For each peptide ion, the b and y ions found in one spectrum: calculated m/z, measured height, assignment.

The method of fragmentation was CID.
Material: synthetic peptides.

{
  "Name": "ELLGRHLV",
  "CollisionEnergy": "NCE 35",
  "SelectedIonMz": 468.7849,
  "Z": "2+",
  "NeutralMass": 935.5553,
  "peakList": [[231.170, 13, "y2"], [243.134, 19, "b2"], [291.180, 2, "y5^2+"], [347.722, 39, "y6^2+"], [353.703, 13, "b6^2+"], [356.218, 4, "b3"], [368.229, 5, "y3"], [404.264, 12, "y7^2+"], [410.245, 100, "b7^2+"], [413.239, 2, "b4"], [524.330, 3, "y4"], [569.341, 4, "b5"], [581.352, 35, "y5"], [694.436, 40, "y6"], [706.399, 22, "b6"], [819.484, 13, "b7"]]
}

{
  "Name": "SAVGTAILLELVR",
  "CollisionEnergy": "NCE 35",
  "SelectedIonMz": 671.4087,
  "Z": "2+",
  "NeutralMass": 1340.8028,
  "peakList": [[258.145, 4, "b3"], [274.187, 37, "y2"], [315.166, 4, "b4"], [371.745, 4, "y6^2+"], [387.271, 41, "y3"], [416.214, 9, "b5"], [428.287, 3, "y7^2+"], [487.251, 24, "b6"], [514.329, 14, "y9^2+"], [516.314, 100, "y4"], [542.840, 8, "y10^2+"], [592.374, 44, "y11^2+"], [600.335, 24, "b7"], [629.398, 77, "y5"], [713.419, 33, "b8"], [742.482, 64, "y6"], [826.503, 52, "b9"], [855.566, 57, "y7"], [926.603, 34, "y8"], [955.546, 31, "b10"], [1027.651, 17, "y9"], [1068.630, 52, "b11"], [1084.672, 38, "y10"], [1167.698, 34, "b12"], [1183.741, 3, "y11"]]
}

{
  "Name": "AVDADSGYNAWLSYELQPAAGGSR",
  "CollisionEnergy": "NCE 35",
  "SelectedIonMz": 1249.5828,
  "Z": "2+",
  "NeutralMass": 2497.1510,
  "peakList": [[376.194, 4, "y4"], [447.231, 3, "y5"], [518.268, 1, "y6"], [615.321, 100, "y7"], [616.257, 11, "b7"], [743.379, 23, "y8"], [779.321, 3, "b8"], [856.464, 17, "y9"], [893.364, 3, "b9"], [964.401, 15, "b10"], [970.469, 1, "y18^2+"], [985.506, 27, "y10"], [1013.984, 2, "y19^2+"], [1071.498, 2, "y20^2+"], [1107.016, 2, "y21^2+"], [1148.569, 21, "y11"], [1150.480, 16, "b11"], [1164.530, 4, "y22^2+"], [1214.064, 5, "y23^2+"], [1235.601, 50, "y12"], [1263.564, 6, "b12"], [1348.686, 43, "y13"], [1350.596, 7, "b13"], [1513.659, 7, "b14"], [1534.765, 31, "y14"], [1605.802, 11, "y15"], [1642.702, 9, "b15"], [1719.845, 13, "y16"], [1755.786, 18, "b16"], [1882.908, 4, "y17"], [1883.845, 62, "b17"], [1939.930, 4, "y18"]]
}

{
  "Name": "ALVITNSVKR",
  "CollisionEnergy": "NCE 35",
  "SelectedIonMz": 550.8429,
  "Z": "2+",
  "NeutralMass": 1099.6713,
  "peakList": [[175.119, 5, "y1"], [185.128, 21, "b2"], [284.197, 29, "b3"], [302.182, 1, "y5^2+"], [303.214, 4, "y2"], [352.706, 11, "y6^2+"], [397.281, 4, "b4"], [402.282, 3, "y3"], [409.248, 44, "y7^2+"], [458.782, 100, "y8^2+"], [463.787, 1, "b9^2+"], [489.314, 9, "y4"], [498.329, 4, "b5"], [515.324, 9, "y9^2+"], [603.357, 27, "y5"], [612.372, 1, "b6"], [699.404, 2, "b7"], [704.405, 75, "y6"], [798.472, 1, "b8"], [817.489, 57, "y7"], [916.557, 21, "y8"]]
}

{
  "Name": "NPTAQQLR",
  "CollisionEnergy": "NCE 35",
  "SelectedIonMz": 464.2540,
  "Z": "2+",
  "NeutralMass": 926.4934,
  "peakList": [[175.119, 13, "y1"], [212.103, 24, "b2"], [272.664, 3, "y4^2+"], [288.203, 20, "y2"], [308.182, 5, "y5^2+"], [313.151, 7, "b3"], [358.706, 32, "y6^2+"], [384.188, 8, "b4"], [407.233, 100, "y7^2+"], [416.262, 26, "y3"], [512.246, 5, "b5"], [544.320, 59, "y4"], [615.357, 55, "y5"], [640.305, 5, "b6"], [716.405, 33, "y6"], [753.389, 6, "b7"], [813.458, 2, "y7"]]
}

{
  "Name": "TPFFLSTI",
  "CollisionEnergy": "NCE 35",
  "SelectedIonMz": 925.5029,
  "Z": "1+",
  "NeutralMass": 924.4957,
  "peakList": [[320.182, 1, "y3"], [346.176, 10, "b3"], [493.245, 39, "b4"], [580.334, 17, "y5"], [606.329, 100, "b5"], [693.361, 45, "b6"], [727.403, 12, "y6"], [794.408, 34, "b7"], [824.455, 6, "y7"]]
}

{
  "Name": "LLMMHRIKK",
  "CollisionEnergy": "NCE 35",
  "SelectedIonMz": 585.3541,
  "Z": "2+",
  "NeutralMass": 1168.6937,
  "peakList": [[227.175, 11, "b2"], [275.208, 4, "y2"], [313.661, 6, "b5^2+"], [341.230, 2, "y5^2+"], [358.216, 8, "b3"], [388.292, 3, "y3"], [391.712, 2, "b6^2+"], [406.750, 5, "y6^2+"], [448.254, 2, "b7^2+"], [472.270, 29, "y7^2+"], [489.256, 2, "b4"], [512.301, 100, "b8^2+"], [528.812, 16, "y8^2+"], [544.393, 10, "y4"], [626.315, 5, "b5"], [681.452, 19, "y5"], [782.416, 10, "b6"], [812.492, 17, "y6"], [895.500, 19, "b7"], [943.533, 19, "y7"], [1023.595, 22, "b8"]]
}

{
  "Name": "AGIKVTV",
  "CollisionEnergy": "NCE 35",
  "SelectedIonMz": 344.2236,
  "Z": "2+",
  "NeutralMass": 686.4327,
  "peakList": [[118.086, 26, "y1"], [129.066, 16, "b2"], [219.134, 14, "y2"], [242.150, 12, "b3"], [280.194, 23, "y5^2+"], [285.684, 10, "b6^2+"], [308.705, 4, "y6^2+"], [318.202, 3, "y3"], [370.245, 4, "b4"], [446.297, 40, "y4"], [469.313, 15, "b5"], [559.381, 48, "y5"], [570.361, 100, "b6"], [616.403, 20, "y6"]]
}

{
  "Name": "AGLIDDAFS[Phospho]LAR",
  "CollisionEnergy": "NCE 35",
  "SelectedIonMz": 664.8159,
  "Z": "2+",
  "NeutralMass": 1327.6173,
  "peakList": [[242.150, 16, "b3"], [246.156, 5, "y2"], [355.234, 13, "b4"], [359.240, 15, "y3"], [372.676, 2, "y6^2+"], [430.189, 5, "y7^2+"], [470.261, 15, "b5"], [487.703, 8, "y8^2+"], [526.238, 22, "y4"], [544.245, 16, "y9^2+"], [585.288, 12, "b6"], [600.787, 27, "y10^2+"], [629.297, 22, "y11^2+"], [656.325, 100, "b7"], [673.307, 5, "y5"], [744.344, 19, "y6"], [803.393, 12, "b8"], [859.371, 18, "y7"], [970.392, 3, "b9"], [974.398, 35, "y8"], [1087.482, 26, "y9"], [1154.513, 2, "b11"], [1200.566, 3, "y10"]]
}

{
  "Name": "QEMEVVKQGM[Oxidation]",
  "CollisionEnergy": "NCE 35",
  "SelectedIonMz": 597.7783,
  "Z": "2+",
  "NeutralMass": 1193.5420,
  "peakList": [[223.075, 3, "y2"], [258.108, 9, "b2"], [351.133, 7, "y3"], [389.149, 7, "b3"], [422.715, 26, "b7^2+"], [469.228, 7, "y8^2+"], [479.228, 100, "y4"], [515.255, 18, "b9^2+"], [518.192, 5, "b4"], [533.749, 2, "y9^2+"], [578.297, 66, "y5"], [617.260, 8, "b5"], [677.365, 35, "y6"], [716.328, 16, "b6"], [806.408, 14, "y7"], [844.423, 2, "b7"], [937.448, 17, "y8"], [972.482, 3, "b8"], [1029.503, 12, "b9"]]
}

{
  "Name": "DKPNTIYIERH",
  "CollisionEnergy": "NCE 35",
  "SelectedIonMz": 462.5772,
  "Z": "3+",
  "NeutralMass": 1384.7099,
  "peakList": [[156.077, 8, "y1"], [221.114, 17, "y3^2+"], [228.116, 1, "b4^2+"], [244.129, 7, "b2"], [277.656, 11, "y4^2+"], [278.640, 9, "b5^2+"], [312.178, 20, "y2"], [335.182, 8, "b6^2+"], [359.188, 47, "y5^2+"], [415.730, 4, "y6^2+"], [416.714, 3, "b7^2+"], [441.220, 39, "y3"], [455.225, 2, "b4"], [523.275, 3, "y8^2+"], [537.777, 18, "b9^2+"], [554.305, 41, "y4"], [556.273, 48, "b5"], [571.801, 100, "y9^2+"], [615.828, 38, "b10^2+"], [635.849, 2, "y10^2+"], [669.357, 23, "b6"], [717.368, 88, "y5"], [830.452, 2, "y6"], [832.420, 10, "b7"], [931.500, 1, "y7"], [1074.547, 2, "b9"]]
}

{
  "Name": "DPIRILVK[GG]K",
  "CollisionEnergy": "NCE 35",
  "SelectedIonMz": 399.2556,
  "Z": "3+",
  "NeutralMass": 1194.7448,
  "peakList": [[147.113, 2, "y1"], [195.129, 3, "y2^2+"], [213.087, 7, "b2"], [241.640, 9, "b4^2+"], [244.663, 5, "y3^2+"], [298.182, 14, "b5^2+"], [301.205, 5, "y4^2+"], [326.171, 3, "b3"], [354.724, 55, "b6^2+"], [357.747, 6, "y5^2+"], [389.251, 28, "y2"], [435.798, 21, "y6^2+"], [482.272, 14, "b4"], [488.319, 87, "y3"], [492.340, 100, "y7^2+"], [525.327, 2, "b8^2+"], [540.866, 47, "y8^2+"], [595.356, 30, "b5"], [601.403, 14, "y4"], [708.440, 5, "b6"], [714.487, 1, "y5"], [807.509, 1, "b7"]]
}

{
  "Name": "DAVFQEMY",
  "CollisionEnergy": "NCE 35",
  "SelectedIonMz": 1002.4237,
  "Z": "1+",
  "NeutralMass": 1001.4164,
  "peakList": [[433.208, 3, "b4"], [442.164, 1, "y3"], [561.267, 8, "b5"], [570.223, 6, "y4"], [690.309, 40, "b6"], [717.291, 19, "y5"], [816.360, 4, "y6"], [821.350, 100, "b7"]]
}